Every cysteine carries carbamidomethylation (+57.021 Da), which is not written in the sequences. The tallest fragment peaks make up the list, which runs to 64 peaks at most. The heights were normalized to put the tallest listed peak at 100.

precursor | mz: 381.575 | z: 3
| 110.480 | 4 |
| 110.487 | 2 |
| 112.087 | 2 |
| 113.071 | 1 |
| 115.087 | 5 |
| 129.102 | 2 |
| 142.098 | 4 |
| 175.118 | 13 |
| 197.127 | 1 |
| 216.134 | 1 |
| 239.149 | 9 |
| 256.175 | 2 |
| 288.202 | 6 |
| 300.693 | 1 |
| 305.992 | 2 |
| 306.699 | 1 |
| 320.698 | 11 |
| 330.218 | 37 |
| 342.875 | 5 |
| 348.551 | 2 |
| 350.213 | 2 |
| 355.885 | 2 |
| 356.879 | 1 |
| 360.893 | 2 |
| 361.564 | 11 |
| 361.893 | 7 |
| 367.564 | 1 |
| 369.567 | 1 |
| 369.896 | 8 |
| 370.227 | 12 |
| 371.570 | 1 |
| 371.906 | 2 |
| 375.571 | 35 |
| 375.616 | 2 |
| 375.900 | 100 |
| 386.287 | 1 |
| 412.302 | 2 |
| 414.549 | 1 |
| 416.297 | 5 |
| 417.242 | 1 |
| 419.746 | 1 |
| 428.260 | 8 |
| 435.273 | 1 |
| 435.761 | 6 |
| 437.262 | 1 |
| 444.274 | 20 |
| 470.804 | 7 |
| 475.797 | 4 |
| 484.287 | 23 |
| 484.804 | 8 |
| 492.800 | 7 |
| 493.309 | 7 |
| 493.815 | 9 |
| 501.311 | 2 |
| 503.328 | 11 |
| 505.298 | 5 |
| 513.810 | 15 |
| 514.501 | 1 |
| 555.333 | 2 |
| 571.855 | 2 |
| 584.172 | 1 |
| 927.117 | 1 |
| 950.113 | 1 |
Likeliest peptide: VRLDRSKIR
How sure: secure
Next best: none found
Theoretical neutral mass: 1141.7044 Da
Source protein: Dipeptidyl peptidase 3 (DPP3, Q9NY33)
Residues: 603-611
Taxon: Homo sapiens
Observed mass: 1141.703 Da
Stretches of unproven order: L3-D4
Ions assigned:
175.118 → y(1)
288.202 → y(2)
416.297 → y(3)
503.328 → y(4)
330.218 → y(5)++
444.274 → y(7)++
348.551 → y(8)+++
256.175 → b(2)
484.287 → b(4)
320.698 → b(5)++
428.260 → b(7)++
484.804 → b(8)++
435.273 → y(7)-H2O++
435.761 → y(7)-NH3++
513.810 → y(8)-NH3++
239.149 → b(2)-NH3
419.746 → b(7)-NH3++
475.797 → b(8)-H2O++
375.571 → p-H2O+++
375.900 → p-NH3+++
571.855 → p++
216.134 → SK internal
112.087 → R-NH3 immonium

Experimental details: The sample material stems from Homo sapiens. The protease used was trypsin. Tandem mass spectra were obtained by HCD.